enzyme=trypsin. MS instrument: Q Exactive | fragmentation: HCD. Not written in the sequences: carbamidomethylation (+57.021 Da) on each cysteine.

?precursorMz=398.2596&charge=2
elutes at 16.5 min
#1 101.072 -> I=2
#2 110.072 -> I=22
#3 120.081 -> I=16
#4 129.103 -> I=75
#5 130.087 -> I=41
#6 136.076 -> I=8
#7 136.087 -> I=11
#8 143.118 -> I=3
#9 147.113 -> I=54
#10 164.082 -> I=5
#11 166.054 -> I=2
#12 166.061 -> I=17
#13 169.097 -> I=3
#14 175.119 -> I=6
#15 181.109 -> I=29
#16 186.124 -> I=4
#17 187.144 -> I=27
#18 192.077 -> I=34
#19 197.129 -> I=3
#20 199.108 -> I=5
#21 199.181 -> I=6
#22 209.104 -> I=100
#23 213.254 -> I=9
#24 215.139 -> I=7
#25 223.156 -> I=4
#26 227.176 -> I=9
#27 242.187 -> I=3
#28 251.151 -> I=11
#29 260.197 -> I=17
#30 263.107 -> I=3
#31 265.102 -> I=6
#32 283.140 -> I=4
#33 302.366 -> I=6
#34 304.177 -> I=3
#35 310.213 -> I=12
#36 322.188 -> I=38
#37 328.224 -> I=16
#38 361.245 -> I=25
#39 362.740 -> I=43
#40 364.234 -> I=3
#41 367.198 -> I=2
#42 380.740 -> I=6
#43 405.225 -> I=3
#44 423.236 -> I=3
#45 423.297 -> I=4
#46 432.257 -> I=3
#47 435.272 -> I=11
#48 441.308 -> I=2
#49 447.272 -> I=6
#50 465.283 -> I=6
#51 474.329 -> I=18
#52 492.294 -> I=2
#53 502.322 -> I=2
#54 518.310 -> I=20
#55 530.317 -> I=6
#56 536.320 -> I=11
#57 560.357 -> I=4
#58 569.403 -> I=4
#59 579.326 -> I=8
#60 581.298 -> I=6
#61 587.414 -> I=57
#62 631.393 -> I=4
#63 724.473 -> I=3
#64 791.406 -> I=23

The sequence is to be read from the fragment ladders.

At charge 2+, a precursor m/z of 398.2596 gives a neutral mass of 794.505 Da.

Reading from the C-terminal end, the y series starts at water plus a proton (19.018):
y1 147.113: +128.095 = K
y2 260.197: +113.084 = L/I
y3 361.245: +101.048 = T
y4 474.329: +113.084 = L/I
y5 587.414: +113.085 = L/I
y6 724.473: +137.059 = H
Interval from the last y ion to the full peptide (MH+): 71.04 = A

b series, N-terminal end first, starting from the mass of a proton (1.007):
b2 209.104: +208.097 = maybe A + H; order not shown
b3 322.188: +113.084 = L/I
b4 435.272: +113.084 = L/I
b5 536.320: +101.048 = T
(MH+ - H2O) less the final b ion: 241.18 = maybe K + L/I; order not shown

Peptide: AHLITLK | calculated mass: 794.501 Da. The ladders do not distinguish L from I.

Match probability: 99%
Annotation: 147.113 y1 +K, 260.197 y2 +L, 361.245 y3 +T, 474.329 y4 +I, 587.414 y5 +L, 724.473 y6 +H, 362.740 y6++, 209.104 b2 +AH, 322.188 b3 +L, 435.272 b4 +I, 536.320 b5 +T, 129.103 y1-H2O, 130.087 y1-NH3, 242.187 y2-H2O, 569.403 y5-H2O, 304.177 b3-H2O, 518.310 b5-H2O, 631.393 b6-H2O, 181.109 a2, 187.144 int(IT-CO), 197.129 int(IT-H2O), 199.181 int(LI-CO), 215.139 int(IT), 223.156 int(HL-CO), 227.176 int(LI), 251.151 int(HL), 310.213 int(LIT-H2O), 328.224 int(LIT), 364.234 int(HLI), 441.308 int(LITL), 465.283 int(HLIT), 110.072 Imm-H